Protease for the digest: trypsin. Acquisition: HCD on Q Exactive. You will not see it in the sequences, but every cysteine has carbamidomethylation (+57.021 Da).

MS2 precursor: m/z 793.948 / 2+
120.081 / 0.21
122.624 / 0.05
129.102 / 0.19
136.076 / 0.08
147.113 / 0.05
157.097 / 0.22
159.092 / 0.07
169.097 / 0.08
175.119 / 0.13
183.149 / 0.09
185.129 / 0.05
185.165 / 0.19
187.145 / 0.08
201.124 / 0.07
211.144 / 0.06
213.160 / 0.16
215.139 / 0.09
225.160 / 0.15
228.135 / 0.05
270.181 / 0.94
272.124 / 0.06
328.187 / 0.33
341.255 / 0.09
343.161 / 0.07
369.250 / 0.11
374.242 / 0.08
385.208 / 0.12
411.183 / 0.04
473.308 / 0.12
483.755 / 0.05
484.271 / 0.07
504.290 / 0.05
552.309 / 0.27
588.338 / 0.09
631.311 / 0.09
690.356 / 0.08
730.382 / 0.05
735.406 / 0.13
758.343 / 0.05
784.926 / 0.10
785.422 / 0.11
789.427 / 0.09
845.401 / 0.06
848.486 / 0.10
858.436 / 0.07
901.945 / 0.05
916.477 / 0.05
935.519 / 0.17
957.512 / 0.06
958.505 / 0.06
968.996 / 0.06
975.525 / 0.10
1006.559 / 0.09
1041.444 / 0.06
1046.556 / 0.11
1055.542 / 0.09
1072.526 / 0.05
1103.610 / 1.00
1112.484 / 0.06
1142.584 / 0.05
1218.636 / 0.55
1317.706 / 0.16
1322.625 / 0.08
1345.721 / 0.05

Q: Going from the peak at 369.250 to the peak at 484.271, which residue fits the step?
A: That is a gap of 115.021, so it matches aspartate (D) (residue mass 115.027).

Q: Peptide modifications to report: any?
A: Negative.

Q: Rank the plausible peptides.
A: GVLVDPASLFDVQVK (almost certain)

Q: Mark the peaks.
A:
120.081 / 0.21 imm. F
122.624 / 0.05 none
129.102 / 0.19 a2
136.076 / 0.08 none
147.113 / 0.05 y1
157.097 / 0.22 b2
159.092 / 0.07 none
169.097 / 0.08 internal PA
175.119 / 0.13 none
183.149 / 0.09 none
185.129 / 0.05 none
185.165 / 0.19 internal VL-28
187.145 / 0.08 none
201.124 / 0.07 internal SL
211.144 / 0.06 none
213.160 / 0.16 internal VL
215.139 / 0.09 none
225.160 / 0.15 none
228.135 / 0.05 internal VQ
270.181 / 0.94 b3
272.124 / 0.06 none
328.187 / 0.33 internal LVD
341.255 / 0.09 a4
343.161 / 0.07 internal DVQ
369.250 / 0.11 b4
374.242 / 0.08 y3
385.208 / 0.12 none
411.183 / 0.04 none
473.308 / 0.12 y4
483.755 / 0.05 none
484.271 / 0.07 b5
504.290 / 0.05 none
552.309 / 0.27 y10^2+
588.338 / 0.09 y5
631.311 / 0.09 internal PASLFD
690.356 / 0.08 none
730.382 / 0.05 none
735.406 / 0.13 y6
758.343 / 0.05 none
784.926 / 0.10 none
785.422 / 0.11 precursor-17^2+
789.427 / 0.09 none
845.401 / 0.06 none
848.486 / 0.10 y7
858.436 / 0.07 none
901.945 / 0.05 none
916.477 / 0.05 none
935.519 / 0.17 y8
957.512 / 0.06 none
958.505 / 0.06 none
968.996 / 0.06 none
975.525 / 0.10 none
1006.559 / 0.09 y9
1041.444 / 0.06 none
1046.556 / 0.11 none
1055.542 / 0.09 none
1072.526 / 0.05 none
1103.610 / 1.00 y10
1112.484 / 0.06 none
1142.584 / 0.05 none
1218.636 / 0.55 y11
1317.706 / 0.16 y12
1322.625 / 0.08 none
1345.721 / 0.05 none

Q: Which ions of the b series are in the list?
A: b2, b3, b4 and b5.